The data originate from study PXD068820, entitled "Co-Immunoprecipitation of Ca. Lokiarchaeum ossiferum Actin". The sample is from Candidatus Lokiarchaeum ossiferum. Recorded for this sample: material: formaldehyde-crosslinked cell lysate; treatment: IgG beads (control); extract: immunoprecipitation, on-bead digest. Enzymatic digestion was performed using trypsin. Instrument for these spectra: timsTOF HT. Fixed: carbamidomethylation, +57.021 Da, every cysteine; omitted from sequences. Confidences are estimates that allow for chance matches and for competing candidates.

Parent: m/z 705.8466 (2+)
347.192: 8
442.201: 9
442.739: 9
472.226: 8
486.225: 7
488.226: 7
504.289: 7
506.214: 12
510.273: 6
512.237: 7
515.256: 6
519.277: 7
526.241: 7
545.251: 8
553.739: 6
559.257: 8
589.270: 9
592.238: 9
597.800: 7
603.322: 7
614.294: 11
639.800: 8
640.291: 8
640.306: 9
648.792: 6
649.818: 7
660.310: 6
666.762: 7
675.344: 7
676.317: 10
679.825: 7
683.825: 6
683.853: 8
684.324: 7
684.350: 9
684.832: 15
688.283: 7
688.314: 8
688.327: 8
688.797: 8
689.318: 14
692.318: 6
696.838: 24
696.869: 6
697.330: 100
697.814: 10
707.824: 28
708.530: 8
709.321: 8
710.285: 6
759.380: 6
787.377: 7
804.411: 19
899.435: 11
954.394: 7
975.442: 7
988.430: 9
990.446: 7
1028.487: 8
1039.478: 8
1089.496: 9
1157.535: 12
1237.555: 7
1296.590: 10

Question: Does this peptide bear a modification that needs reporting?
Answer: Negative.

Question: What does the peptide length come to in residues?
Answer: Residues: 11.

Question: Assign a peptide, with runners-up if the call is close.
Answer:
1. PREEQFNSTFR (99%)

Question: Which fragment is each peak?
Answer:
m/z 442.201: b7-H2O++
m/z 510.273: y4
m/z 512.237: b4
m/z 545.251: b9++
m/z 640.306: b5
m/z 648.792: y10-NH3++
m/z 696.838: parent-H2O++
m/z 697.330: parent-NH3++
m/z 759.380: a6
m/z 787.377: b6
m/z 899.435: y7
m/z 988.430: b8
m/z 1028.487: y8
m/z 1089.496: b9
m/z 1157.535: y9
m/z 1296.590: y10-NH3

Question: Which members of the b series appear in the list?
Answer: b4, b5, b6, b8 and b9.

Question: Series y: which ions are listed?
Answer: y4, y7, y8 and y9.